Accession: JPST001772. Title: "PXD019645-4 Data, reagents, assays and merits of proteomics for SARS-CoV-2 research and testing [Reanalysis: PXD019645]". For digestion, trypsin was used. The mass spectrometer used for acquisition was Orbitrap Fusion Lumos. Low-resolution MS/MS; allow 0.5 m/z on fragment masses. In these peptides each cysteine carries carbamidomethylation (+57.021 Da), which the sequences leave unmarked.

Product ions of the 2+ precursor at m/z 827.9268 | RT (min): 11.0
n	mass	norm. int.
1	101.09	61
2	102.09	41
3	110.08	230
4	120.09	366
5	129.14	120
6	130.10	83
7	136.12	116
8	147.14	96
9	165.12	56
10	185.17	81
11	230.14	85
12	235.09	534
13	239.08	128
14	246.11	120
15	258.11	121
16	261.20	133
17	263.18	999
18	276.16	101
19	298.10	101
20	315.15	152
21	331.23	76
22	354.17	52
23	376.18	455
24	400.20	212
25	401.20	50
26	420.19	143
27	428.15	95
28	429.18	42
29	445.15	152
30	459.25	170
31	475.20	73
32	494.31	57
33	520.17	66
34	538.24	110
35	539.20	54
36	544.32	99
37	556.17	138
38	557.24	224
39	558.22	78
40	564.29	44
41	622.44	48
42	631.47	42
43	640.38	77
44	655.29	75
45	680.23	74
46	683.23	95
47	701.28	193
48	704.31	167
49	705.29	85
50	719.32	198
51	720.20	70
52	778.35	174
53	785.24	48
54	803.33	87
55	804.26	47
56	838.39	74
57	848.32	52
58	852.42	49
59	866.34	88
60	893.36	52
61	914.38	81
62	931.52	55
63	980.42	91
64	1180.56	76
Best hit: DFLVSISDRYPTNK - 99%
Modifications: none
Mass error: +1.7 ppm
Precursor neutral mass: 1653.839 Da
Order taken from the database: D1-F2, S5-I6, P11-T12
Assigned peaks: 147.14: y1, 261.20: y2, 459.25: y4, 622.44: y5, 778.35: y6, 893.36: y7, 980.42: y8, 1180.56: y10, 640.38: y11(2+), 263.18: b2, 376.18: b3, 475.20: b4, 129.14: y1-18, 631.47: y11-18(2+), 544.32: b5-18, 235.09: a2, 120.09: immonium F, 136.12: immonium Y